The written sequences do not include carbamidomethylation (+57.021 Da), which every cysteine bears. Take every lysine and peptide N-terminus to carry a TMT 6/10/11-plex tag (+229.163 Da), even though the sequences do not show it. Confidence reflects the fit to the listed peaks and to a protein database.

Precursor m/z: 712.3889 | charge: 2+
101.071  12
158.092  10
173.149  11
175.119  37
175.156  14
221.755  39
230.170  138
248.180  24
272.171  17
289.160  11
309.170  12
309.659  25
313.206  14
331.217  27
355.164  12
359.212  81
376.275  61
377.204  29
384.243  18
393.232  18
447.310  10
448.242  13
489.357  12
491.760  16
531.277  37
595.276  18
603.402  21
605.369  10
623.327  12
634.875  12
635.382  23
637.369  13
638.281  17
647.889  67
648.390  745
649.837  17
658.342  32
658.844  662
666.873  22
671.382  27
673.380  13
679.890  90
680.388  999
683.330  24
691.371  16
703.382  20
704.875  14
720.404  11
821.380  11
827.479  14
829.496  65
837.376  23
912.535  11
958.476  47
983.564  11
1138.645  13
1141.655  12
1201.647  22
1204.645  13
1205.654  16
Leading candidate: M(+15.99)AM(+15.99)PENLK, 0.90
Modifications: oxidation on M1 and oxidation on M3; Calculated mass: 1422.7617 Da; Precursor error: +1.1 ppm; Share of listed intensity explained: 38%; Cleavages seen: 6 of 7; Residues whose order the peaks leave open: P4-E5
Identified fragments:
230.170	intact tag
376.275	y1+
377.204	b1+
384.243	b2-CH4SO+
448.242	b2+
489.357	y2+
531.277	b3-CH4SO+
595.276	b3+
603.402	y3+
680.388	precursor-CH4SO++
703.382	precursor-H2O++
829.496	y5+
912.535	y6-CH4SO+
983.564	y7-CH4SO+

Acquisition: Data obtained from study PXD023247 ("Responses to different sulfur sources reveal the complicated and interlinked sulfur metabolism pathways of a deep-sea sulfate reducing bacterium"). The analysed material came from Oceanidesulfovibrio marinus. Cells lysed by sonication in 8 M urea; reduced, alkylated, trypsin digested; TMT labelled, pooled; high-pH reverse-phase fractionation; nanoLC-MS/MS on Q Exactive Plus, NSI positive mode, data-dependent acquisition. Sample details: run type: fraction series; strain: CS1; material: cells. The digesting enzyme was trypsin. Instrument: Q Exactive Plus (fragmentation by HCD).